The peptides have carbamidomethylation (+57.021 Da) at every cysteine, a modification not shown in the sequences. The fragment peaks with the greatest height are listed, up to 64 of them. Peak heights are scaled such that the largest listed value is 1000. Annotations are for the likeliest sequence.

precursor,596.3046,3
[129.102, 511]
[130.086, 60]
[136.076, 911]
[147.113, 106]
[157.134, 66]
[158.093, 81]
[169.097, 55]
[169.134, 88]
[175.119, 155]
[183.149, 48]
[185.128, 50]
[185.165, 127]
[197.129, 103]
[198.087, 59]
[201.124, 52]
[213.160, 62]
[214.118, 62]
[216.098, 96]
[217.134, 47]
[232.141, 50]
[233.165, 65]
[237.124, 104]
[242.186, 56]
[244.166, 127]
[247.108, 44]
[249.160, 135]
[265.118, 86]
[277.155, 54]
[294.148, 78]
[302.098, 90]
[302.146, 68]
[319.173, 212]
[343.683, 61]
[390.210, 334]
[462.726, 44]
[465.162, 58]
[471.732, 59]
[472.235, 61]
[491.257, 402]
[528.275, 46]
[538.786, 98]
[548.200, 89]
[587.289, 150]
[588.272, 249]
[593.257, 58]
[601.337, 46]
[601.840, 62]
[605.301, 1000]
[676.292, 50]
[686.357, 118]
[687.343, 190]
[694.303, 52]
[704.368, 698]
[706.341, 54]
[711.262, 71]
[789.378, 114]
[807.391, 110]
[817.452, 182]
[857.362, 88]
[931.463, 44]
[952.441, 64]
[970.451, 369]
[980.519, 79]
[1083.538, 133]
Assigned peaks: 175.119 = y1 | 232.141 = y2 | 319.173 = y3 | 390.210 = y4 | 491.257 = y5 | 605.301 = y6 | 704.368 = y7 | 817.452 = y8 | 980.519 = y9 | 687.343 = y12 2+ | 242.186 = b2 | 706.341 = b6 | 807.391 = b7 | 970.451 = b8 | 1083.538 = b9 | 158.093 = y1-NH3 | 302.146 = y3-NH3 | 587.289 = y6-H2O | 588.272 = y6-NH3 | 294.148 = y6-H2O 2+ | 686.357 = y7-H2O | 343.683 = y7-H2O 2+ | 789.378 = b7-H2O | 952.441 = b8-H2O | 185.165 = IV-CO internal | 198.087 = NT-H2O internal | 213.160 = IV internal | 214.118 = VN internal | 216.098 = NT internal | 237.124 = YT-CO internal | 247.108 = YT-H2O internal | 249.160 = YI-CO internal | 265.118 = YT internal | 277.155 = YI internal | 302.098 = N(+0.98)GE internal | 465.162 = N(+0.98)GEY internal | 136.076 = Imm-Y
Top candidate: IKN(+0.98)GEYTYIVNTASGR, moderate, 75%; alternatively something else, very low, 25%

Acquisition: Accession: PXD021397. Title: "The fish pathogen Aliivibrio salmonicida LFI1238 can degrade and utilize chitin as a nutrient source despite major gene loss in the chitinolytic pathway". Source organism: Aliivibrio salmonicida LFI1238. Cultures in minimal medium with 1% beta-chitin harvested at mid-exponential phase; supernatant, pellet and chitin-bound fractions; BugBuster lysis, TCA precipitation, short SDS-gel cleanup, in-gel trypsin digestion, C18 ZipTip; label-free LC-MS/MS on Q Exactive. Sample details: strain: LFI1238; medium: minimal medium with 1% beta-chitin as sole carbon source; time: mid-exponential phase. Digestion was done with trypsin. Run on Q Exactive, fragmented with HCD.